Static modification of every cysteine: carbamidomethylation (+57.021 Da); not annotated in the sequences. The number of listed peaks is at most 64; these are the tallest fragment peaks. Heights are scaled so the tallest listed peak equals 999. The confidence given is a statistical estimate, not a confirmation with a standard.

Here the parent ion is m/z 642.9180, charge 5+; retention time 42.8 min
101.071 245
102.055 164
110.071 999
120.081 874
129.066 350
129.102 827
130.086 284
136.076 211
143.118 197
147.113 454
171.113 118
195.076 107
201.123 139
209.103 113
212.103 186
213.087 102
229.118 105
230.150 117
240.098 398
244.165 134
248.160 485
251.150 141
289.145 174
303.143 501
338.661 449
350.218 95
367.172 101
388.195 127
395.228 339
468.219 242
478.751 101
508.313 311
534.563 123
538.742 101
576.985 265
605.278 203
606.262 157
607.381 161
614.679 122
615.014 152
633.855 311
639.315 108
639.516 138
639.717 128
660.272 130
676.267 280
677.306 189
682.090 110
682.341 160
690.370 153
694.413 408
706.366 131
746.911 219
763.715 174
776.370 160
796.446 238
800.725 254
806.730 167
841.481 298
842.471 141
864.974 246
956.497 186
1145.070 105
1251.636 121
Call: QQTQHAVEGDCDIHVLKQD(-18.01)GQFSVLFTK
Confidence in the match: high
Also possible: none
PTMs: dehydration on D19 | Elemental formula: C140H216N40O45S | Bonds covered: 16 of 27 | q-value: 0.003 | Protein: Alpha-2-HS-glycoprotein (AHSG, P12763) | Species: Bos taurus | Residues the ladder does not order: Q1-V7, G9-D10, C11-D12, Q18-Q21
Fragment annotation: 101.071 (a1), 102.055 (imm(E)), 110.071 (imm(H)), 120.081 (imm(F)), 129.102 (y1-H2O), 130.086 (y1-NH3), 143.118 (AV-CO internal), 147.113 (y1), 171.113 (AV internal), 201.123 (VE-CO internal), 209.103 (HA internal), 229.118 (VE internal), 230.150 (y2-H2O), 240.098 (b2-NH3), 248.160 (y2), 251.150 (IH internal), 303.143 (b5-H2O^2), 338.661 (b6-H2O^2), 350.218 (IHV internal), 367.172 (TQH internal), 388.195 (b7-H2O^2), 395.228 (y3), 468.219 (b4-H2O), 508.313 (y4), 538.742 (b10-H2O^2), 576.985 (y15^3), 605.278 (b5-H2O), 606.262 (b5-NH3), 607.381 (y5), 614.679 (y16^3), 615.014 (y16^3 iso1), 639.315 (p-H2O^5), 639.516 (p-NH3^5), 639.717 (p-NH3^5 iso1), 676.267 (b12-H2O^2), 677.306 (b6-NH3), 690.370 (y12^2), 694.413 (y6), 706.366 (y18^3), 746.911 (y13^2), 763.715 (y20^3), 776.370 (b7-NH3), 796.446 (y14^2), 806.730 (y21^3), 841.481 (y7), 864.974 (y15^2), 1145.070 (y20^2), 1251.636 (y11)

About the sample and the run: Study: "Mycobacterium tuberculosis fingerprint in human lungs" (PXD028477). Species listed for the study: Homo sapiens and Mycobacterium tuberculosis H37Rv. Sample details: material: exhaled breath condensate; extract: total protein, trypsin digest. Enzymatic digestion was performed using trypsin. The data come from Q Exactive HF-X.